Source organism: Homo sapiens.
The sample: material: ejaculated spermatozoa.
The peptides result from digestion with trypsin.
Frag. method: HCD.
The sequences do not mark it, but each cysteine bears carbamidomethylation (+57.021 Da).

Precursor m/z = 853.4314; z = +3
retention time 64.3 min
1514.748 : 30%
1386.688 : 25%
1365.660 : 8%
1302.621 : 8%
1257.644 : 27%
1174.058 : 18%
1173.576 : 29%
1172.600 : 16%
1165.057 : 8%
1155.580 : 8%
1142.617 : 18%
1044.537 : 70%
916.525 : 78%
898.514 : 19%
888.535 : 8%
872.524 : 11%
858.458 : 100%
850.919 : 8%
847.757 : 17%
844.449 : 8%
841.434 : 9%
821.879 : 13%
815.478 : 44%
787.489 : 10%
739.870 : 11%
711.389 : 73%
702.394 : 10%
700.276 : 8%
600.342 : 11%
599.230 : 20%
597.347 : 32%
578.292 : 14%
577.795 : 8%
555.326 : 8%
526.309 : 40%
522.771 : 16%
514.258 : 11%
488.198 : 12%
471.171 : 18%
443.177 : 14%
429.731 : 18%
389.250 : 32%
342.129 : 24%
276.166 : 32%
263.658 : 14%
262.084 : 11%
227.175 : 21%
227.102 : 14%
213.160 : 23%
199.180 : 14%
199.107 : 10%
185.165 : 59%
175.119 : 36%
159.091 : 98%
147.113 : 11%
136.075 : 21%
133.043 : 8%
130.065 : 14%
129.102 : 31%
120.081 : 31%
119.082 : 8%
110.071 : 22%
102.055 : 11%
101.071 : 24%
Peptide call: VIADRFITPEDEQWFNAHLTR
Confidence: high
Could also be: none
Modifications: none | Precursor error: +0.4 ppm | Backbone bonds with an ion: 16 of 20 | From protein: Dynein axonemal heavy chain 8 (DNAH8, Q96JB1) | Residues: 2695-2715 | Protein's organism: Homo sapiens | Residues whose order the peaks leave open: V1-I2, A3-R5, P9-E10
Identified fragments: 175.119 -> y1; 276.166 -> y2; 389.250 -> y3; 526.309 -> y4; 263.658 -> y4^2; 597.347 -> y5; 711.389 -> y6; 858.458 -> y7; 429.731 -> y7^2; 1044.537 -> y8; 522.771 -> y8^2; 1172.600 -> y9; 821.879 -> y13^2; 1173.576 -> y19^2; 213.160 -> b2; 555.326 -> b5; 702.394 -> b6; 815.478 -> b7; 916.525 -> b8; 1142.617 -> b10; 1257.644 -> b11; 1386.688 -> b12; 1514.748 -> b13; 850.919 -> b14^2; 841.434 -> y7-NH3; 514.258 -> y8-NH3^2; 1155.580 -> y9-NH3; 577.795 -> y9-H2O^2; 578.292 -> y9-NH3^2; 1165.057 -> y19-NH3^2; 898.514 -> b8-H2O; 185.165 -> a2; 888.535 -> a8; 847.757 -> parent-NH3^3; 199.107 -> internal TP; 227.102 -> internal PE; 342.129 -> internal PED; 443.177 -> internal TPED; 471.171 -> internal PEDE; 599.230 -> internal PEDEQ; 101.071 -> imm Q; 102.055 -> imm E; 110.071 -> imm H; 120.081 -> imm F; 159.091 -> imm W